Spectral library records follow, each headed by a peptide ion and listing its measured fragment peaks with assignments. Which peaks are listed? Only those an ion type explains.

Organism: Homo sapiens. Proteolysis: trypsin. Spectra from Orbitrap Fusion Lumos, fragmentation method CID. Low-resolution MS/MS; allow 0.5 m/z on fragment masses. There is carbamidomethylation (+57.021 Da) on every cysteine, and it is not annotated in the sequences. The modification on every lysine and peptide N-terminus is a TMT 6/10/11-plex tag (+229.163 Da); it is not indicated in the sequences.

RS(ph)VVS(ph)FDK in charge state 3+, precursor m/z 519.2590
	228.3 [13%] [b2-H3PO4^2]
	327.3 [7%] [b4-H3PO4^2]
	376.4 [100%] [y1 or b4^2]
	386.4 [14%] [b1]
	411.0 [58%] [b5-H3PO4^2]
	460.1 [43%] [b5^2]
	473.3 [6%] [y2-H2O]
	541.7 [7%] [b7-H3PO4^2]
	590.9 [8%] [b7^2]
	638.4 [20%] [y3]
	639.5 [9%] [y3 13C]
Match confidence: 0.99